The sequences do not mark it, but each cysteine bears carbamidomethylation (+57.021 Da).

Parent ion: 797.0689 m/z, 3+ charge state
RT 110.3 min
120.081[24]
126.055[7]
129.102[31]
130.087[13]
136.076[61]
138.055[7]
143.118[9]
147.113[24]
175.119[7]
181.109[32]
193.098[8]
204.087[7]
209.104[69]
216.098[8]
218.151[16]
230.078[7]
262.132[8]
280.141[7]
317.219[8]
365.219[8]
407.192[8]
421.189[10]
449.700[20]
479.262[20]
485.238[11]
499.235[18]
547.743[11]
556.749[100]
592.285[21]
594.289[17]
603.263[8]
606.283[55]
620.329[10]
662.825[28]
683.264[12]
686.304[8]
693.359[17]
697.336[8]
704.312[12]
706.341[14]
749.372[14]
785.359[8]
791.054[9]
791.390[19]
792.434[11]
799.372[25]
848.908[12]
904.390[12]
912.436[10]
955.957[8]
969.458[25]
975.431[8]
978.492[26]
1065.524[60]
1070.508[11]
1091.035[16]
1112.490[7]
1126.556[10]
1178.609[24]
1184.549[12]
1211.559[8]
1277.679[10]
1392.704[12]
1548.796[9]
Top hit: HAAGEHTHGVDVISGEVVDNFAK
Conf.: 0.99
PTMs: none | Theoretical neutral mass: 2388.1458 Da | Intensity explained: 75% | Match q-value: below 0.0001
Ion assignments: 147.113 [y1]; 218.151 [y2]; 365.219 [y3]; 479.262 [y4]; 594.289 [y5]; 693.359 [y6]; 792.434 [y7]; 978.492 [y9]; 1065.524 [y10]; 1178.609 [y11]; 1277.679 [y12]; 1392.704 [y13]; 1548.796 [y15]; 1091.035 [y21++]; 1126.556 [y22++]; 209.104 [b2]; 280.141 [b3]; 603.263 [b6]; 704.312 [b7]; 421.189 [b8++]; 449.700 [b9++]; 499.235 [b10++]; 1112.490 [b11]; 556.749 [b11++]; 1211.559 [b12]; 606.283 [b12++]; 662.825 [b13++]; 706.341 [b14++]; 799.372 [b16++]; 848.908 [b17++]; 955.957 [b19++]; 129.102 [y1-H2O]; 130.087 [y1-NH3]; 262.132 [b3-H2O]; 686.304 [b7-H2O]; 547.743 [b11-H2O++]; 697.336 [b14-H2O++]; 181.109 [a2]; 791.054 [prec-H2O+++]; 791.390 [prec-NH3+++]; 230.078 [DN internal]; 120.081 [imm(F)]

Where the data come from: Sample from Bombyx mori. Sample conditions: extract: HILIC glycopeptide enrichment, trypsin in-solution digest. Digest: trypsin. Precursors were fragmented using HCD; instrument: Q Exactive HF.